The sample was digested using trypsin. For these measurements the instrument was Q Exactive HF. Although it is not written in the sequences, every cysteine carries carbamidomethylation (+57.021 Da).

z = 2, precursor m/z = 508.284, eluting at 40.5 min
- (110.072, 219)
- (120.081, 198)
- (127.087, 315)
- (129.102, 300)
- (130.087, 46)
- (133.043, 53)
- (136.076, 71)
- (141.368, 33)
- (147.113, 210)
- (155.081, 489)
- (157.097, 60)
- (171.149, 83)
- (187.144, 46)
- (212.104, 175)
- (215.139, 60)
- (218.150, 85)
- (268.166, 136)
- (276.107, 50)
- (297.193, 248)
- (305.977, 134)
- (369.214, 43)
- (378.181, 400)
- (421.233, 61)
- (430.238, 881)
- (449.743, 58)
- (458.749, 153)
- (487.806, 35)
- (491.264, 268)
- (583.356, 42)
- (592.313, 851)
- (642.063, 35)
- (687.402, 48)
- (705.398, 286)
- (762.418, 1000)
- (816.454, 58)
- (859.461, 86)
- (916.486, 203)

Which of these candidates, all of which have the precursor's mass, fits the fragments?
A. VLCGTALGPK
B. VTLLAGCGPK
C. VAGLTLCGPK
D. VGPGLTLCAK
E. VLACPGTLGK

D = VGPGLTLCAK. b and y ions matched to peaks: 3 for A, 3 for B, 3 for C, 12 for D and 3 for E.

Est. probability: 0.99
Matched peaks: y(7) 762.42; y(8)²⁺ 430.24; y(5) 592.31; GP internal 155.08; y(3) 378.18; GP-CO internal 127.09; a(2) 129.10; y(6) 705.40; y(4) 491.26; y(1) 147.11; y(9) 916.49; GPG internal 212.10; y(9)²⁺ 458.75; PGL internal 268.17; y(8) 859.46; y(2) 218.15; y(8)-H2O²⁺ 421.23; b(2) 157.10; LT internal 215.14; y(9)-H2O²⁺ 449.74; imm(C(cam)) 133.04; y(1)-NH3 130.09; LT-CO internal 187.14; PGLT internal 369.21